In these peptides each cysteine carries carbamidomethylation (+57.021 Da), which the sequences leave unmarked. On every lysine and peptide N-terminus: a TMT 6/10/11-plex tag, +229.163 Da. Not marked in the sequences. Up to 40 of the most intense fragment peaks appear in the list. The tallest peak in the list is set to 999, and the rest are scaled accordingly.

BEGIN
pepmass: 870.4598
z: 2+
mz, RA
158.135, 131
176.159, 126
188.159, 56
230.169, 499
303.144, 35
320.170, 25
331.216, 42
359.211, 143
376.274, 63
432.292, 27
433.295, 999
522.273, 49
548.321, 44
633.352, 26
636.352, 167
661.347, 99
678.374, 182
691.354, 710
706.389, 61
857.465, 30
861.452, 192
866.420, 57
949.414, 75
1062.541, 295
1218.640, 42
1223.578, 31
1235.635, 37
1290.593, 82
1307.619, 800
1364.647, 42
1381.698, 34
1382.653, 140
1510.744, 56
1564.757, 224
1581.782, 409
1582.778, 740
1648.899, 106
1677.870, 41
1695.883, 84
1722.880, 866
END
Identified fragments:
230.17	whole tag
320.17	int(YR)
331.22	a(1)
359.21	b(1)
376.27	y(1)
433.30	y(2)
522.27	b(2)
548.32	y(3)
661.35	b(3)-NH3
678.37	b(3)
691.35	y(10)^2+
706.39	y(5)
857.47	b(5)-NH3
861.45	parent-H2O^2+
866.42	y(6)
1062.54	y(8)
1218.64	y(9)
1290.59	b(9)-NH3
1307.62	b(9)
1364.65	b(10)
1381.70	y(10)
First choice: EYRPVCGTDGK (99%)
Calculated monoisotopic mass: 1738.9078 Da | Bonds covered: 8 of 10 | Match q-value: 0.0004 | From protein: Kazal-like domain-containing protein (NEMVEDRAFT_v1g113651, A7SCV8) | Location: 173-183 | Protein's organism: Nematostella vectensis | Measured neutral mass: 1738.905 Da

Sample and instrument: The sample analysed here came from Nematostella vectensis. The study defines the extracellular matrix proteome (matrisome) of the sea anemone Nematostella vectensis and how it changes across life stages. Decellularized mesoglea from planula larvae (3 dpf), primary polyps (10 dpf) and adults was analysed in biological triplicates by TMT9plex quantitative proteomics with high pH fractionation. Sample conditions: material: decellularized mesoglea (extracellular matrix). Proteins were digested with trypsin. Acquired on Q Exactive.